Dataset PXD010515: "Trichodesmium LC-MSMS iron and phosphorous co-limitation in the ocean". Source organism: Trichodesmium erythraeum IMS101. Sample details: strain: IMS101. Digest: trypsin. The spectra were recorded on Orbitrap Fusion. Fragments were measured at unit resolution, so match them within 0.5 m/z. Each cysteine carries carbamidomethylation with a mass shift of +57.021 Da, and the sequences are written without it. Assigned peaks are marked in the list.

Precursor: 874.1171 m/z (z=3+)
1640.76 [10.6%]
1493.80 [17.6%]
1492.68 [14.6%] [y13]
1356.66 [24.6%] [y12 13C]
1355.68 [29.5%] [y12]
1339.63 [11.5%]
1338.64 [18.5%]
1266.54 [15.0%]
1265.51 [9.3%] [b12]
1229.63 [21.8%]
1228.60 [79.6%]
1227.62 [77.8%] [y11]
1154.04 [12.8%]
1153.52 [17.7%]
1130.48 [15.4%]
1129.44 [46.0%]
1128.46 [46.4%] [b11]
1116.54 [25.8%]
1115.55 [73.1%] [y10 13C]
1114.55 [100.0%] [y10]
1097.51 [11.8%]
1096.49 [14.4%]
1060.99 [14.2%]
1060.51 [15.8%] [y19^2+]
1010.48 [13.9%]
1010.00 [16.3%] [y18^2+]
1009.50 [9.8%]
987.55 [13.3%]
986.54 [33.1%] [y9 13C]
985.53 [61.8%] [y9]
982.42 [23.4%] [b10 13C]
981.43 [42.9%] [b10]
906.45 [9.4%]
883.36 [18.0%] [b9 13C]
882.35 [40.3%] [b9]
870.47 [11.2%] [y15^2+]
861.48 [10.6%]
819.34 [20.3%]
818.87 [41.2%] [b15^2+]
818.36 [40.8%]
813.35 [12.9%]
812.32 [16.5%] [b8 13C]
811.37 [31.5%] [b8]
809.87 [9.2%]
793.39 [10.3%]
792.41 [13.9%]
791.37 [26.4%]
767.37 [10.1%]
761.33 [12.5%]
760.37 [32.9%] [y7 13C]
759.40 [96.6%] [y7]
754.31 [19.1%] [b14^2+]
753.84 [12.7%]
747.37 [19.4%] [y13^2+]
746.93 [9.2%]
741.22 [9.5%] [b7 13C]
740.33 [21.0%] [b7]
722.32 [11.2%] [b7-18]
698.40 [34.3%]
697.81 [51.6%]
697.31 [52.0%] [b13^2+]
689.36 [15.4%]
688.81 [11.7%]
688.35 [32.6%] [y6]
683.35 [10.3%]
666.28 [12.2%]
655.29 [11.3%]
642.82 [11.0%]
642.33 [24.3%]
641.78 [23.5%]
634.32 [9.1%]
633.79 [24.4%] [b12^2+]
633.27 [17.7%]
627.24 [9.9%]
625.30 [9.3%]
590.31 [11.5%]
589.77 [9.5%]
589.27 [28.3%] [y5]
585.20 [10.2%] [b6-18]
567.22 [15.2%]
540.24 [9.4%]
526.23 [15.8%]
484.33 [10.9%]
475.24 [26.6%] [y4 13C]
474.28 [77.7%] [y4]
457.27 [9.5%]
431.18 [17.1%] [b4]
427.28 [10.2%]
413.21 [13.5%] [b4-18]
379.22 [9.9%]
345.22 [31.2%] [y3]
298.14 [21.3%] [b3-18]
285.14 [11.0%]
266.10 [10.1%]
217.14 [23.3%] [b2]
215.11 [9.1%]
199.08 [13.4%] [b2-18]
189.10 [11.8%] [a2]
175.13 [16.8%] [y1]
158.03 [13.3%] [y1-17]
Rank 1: DTVDATHAAVFHQIELLAVDEGLR
Confidence: 99%
Elemental formula: C115H182N32O38 | Theoretical neutral mass: 2619.3293 Da | Error: +0.1 ppm | Bond coverage: 19 of 23 | Source protein: Phenylalanine--tRNA ligase alpha subunit (pheS, Q10YV2) | Taxon: Trichodesmium erythraeum | Neutral mass: 2619.329 Da | Order taken from the database: D1-T2, V3-D4, G22-L23